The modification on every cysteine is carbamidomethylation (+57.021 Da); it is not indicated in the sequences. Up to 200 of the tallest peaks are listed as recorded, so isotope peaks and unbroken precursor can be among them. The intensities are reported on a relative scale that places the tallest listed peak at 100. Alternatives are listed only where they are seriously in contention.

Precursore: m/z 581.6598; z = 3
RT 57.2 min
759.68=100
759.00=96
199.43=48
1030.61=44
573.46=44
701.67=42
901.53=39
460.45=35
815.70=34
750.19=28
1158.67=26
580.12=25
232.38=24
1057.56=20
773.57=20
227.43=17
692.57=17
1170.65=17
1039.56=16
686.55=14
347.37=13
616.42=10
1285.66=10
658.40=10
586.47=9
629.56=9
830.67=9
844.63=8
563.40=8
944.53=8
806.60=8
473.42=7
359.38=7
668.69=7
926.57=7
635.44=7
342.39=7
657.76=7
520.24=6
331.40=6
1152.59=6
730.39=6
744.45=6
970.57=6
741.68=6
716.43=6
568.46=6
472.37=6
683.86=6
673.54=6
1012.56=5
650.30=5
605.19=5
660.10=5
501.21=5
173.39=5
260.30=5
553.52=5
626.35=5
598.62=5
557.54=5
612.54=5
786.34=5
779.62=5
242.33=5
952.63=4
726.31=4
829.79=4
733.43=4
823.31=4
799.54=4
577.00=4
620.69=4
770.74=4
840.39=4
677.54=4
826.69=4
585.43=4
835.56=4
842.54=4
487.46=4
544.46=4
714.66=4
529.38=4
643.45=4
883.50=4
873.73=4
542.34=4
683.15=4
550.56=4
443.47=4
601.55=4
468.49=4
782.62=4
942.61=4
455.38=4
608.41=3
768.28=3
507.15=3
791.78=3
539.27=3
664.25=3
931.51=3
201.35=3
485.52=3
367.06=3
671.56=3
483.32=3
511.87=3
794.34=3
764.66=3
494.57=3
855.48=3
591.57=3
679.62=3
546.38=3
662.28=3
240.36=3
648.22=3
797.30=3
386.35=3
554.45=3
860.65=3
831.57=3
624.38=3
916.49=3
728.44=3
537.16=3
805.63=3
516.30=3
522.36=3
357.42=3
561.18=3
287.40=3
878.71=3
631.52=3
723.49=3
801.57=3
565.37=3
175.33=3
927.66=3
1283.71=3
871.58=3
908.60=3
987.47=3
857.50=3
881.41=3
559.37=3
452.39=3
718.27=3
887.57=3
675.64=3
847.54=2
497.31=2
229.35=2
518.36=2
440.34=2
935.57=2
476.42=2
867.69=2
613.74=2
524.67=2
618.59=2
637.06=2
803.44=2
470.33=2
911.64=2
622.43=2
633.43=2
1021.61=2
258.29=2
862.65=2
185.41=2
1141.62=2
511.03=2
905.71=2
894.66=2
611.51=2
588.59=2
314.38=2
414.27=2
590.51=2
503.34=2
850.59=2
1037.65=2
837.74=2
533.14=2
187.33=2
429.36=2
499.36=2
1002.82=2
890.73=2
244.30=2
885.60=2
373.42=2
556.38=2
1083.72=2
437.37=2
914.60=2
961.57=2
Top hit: LIDSGVKEGASLLLDGR
Match confidence: very high
Other candidates: -
Formula: C75H131N21O26 | Monoisotopic mass: 1741.9574 Da | Error: +0.1 ppm | Cleavages seen: 16 of 16 | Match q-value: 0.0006 | Taxon: Pogona vitticeps | Neutral mass: 1741.958 Da | Residues the ladder does not order: none
Ion assignments: y1 175.33 | a2 199.43 | b2 227.43 | y2 232.38 | b3 342.39 | y3 347.37 | b4 429.36 | y4 460.45 | y5 573.46 | b6 585.43 | y12++ 629.56 | y6 686.55 | y14-H2O++ 692.57 | y14++ 701.67 | y15-H2O++ 750.19 | y15++ 759.00 | y7 773.57 | y16++ 815.70 | b8 842.54 | y8 844.63 | y9 901.53 | y10 1030.61 | b11-H2O 1039.56 | b11 1057.56 | y11 1158.67 | b12 1170.65

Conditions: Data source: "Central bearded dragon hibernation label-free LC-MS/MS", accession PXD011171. Origin (species): Pogona vitticeps. Protease for the digest: trypsin. The instrument was Orbitrap Fusion Lumos. Expect fragment mass errors of up to 0.5 m/z.